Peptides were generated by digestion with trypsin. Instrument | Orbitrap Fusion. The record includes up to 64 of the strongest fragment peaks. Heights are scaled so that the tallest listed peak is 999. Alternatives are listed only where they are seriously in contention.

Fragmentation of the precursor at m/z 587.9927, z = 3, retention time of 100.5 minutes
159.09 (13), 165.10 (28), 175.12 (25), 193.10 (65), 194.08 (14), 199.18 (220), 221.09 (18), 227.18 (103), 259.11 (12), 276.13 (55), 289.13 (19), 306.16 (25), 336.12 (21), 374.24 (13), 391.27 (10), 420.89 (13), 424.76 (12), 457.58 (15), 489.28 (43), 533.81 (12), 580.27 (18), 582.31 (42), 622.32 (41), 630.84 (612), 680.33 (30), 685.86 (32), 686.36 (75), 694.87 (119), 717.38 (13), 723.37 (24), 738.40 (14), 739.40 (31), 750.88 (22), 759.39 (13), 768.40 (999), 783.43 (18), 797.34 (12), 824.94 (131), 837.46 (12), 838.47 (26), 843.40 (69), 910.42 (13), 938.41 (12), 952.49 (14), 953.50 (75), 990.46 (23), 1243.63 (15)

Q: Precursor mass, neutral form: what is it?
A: Neutral mass = 3 × (m/z − 1.00728) = 1760.956 Da.

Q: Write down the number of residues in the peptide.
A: Residue count: 15.

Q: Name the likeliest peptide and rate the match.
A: IIFQPGEERLYGALR, 99%

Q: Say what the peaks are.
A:
- 175.12: y1
- 193.10: int YG-CO
- 199.18: a2
- 221.09: int YG
- 227.18: b2
- 276.13: int FQ
- 374.24: b3
- 424.76: y7 2+
- 489.28: y8 2+
- 582.31: y10 2+
- 622.32: y11-NH3 2+
- 630.84: y11 2+
- 685.86: y12-H2O 2+
- 686.36: y12-NH3 2+
- 694.87: y12 2+
- 759.39: y13-H2O 2+
- 768.40: y13 2+
- 824.94: y14 2+

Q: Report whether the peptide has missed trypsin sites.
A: 1 left uncut: after R9.

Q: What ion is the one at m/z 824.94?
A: m/z 824.94 corresponds to y14 2+, i.e. the last 14 residues (IFQPGEERLYGALR), charge 2+.